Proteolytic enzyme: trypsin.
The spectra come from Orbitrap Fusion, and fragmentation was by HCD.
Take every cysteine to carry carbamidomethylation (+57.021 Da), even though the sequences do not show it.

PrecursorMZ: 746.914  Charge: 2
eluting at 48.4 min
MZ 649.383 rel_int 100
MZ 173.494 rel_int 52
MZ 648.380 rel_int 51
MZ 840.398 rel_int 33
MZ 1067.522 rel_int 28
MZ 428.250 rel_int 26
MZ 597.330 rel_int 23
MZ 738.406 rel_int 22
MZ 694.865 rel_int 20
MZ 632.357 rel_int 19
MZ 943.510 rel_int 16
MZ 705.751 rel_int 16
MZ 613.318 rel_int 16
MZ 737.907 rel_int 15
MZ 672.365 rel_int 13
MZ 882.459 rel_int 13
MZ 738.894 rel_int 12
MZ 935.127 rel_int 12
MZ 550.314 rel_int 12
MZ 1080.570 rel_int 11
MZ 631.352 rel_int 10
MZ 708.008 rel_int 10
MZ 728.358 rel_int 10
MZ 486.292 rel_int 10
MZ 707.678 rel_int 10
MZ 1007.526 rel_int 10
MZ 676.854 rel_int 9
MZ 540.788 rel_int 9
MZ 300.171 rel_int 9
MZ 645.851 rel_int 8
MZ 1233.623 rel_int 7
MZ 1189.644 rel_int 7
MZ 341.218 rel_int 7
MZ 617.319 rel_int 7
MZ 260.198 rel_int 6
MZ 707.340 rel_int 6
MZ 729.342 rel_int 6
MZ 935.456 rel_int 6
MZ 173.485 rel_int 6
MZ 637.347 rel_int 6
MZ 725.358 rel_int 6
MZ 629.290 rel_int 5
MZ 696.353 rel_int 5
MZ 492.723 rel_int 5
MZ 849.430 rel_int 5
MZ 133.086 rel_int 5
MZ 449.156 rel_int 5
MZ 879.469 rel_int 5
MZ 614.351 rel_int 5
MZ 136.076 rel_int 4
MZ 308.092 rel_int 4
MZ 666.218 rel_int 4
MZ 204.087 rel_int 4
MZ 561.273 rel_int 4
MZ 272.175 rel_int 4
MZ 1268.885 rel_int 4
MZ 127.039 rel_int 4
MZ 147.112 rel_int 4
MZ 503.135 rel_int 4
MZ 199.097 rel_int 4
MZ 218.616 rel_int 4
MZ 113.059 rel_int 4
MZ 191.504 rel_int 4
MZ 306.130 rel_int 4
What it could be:
#1 WLLHSIEQPEIK [very strong, 99%]
Mods: none
Theoretical neutral mass: 1491.8086 Da
Matched intensity: 23%
Observed mass: 1491.813 Da
Order not shown by the fragments: W1-L2, I6-E7, P9-E10
Marked peaks:
147.11,y1
260.20,y2
486.29,y4
614.35,y5
943.51,y8
1080.57,y9
540.79,y9++
597.33,y10++
300.17,b2
550.31,b4
637.35,b5
879.47,b7
1007.53,b8
1233.62,b10
617.32,b10++
272.18,a2
737.91,prec-H2O++
738.41,prec-H2O++ isotope